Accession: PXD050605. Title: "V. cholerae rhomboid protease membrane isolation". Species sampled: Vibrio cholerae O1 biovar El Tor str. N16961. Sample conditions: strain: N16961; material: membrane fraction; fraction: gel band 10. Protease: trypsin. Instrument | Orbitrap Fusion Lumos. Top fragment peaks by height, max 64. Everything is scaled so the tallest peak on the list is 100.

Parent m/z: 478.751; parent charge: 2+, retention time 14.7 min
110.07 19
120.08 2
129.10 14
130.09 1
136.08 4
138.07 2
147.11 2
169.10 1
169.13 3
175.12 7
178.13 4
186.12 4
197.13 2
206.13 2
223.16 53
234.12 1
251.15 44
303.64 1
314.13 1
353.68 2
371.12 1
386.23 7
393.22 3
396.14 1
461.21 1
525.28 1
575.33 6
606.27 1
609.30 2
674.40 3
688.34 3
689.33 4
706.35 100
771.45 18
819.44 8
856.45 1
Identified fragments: y1+ (175.12); y3+ (393.22); y5+ (609.30); y6+ (706.35); y6++ (353.68); y7+ (819.44); b2+ (251.15); y6-H2O+ (688.34); y6-NH3+ (689.33); a2+ (223.16); int PSE (314.13); int PSEF (461.21); H immonium (110.07); F immonium (120.08)
ID: HLPSEFAR
ID confidence: confident
Other candidates: nothing close
Elemental formula: C43H65N13O12
Intensity explained: 75%
Bonds covered: 5 of 7
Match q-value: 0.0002
From protein: Cyclic GMP-AMP synthase (dncV, Q9KVG7)
Taxon: Vibrio cholerae
Measured neutral mass: 955.487 Da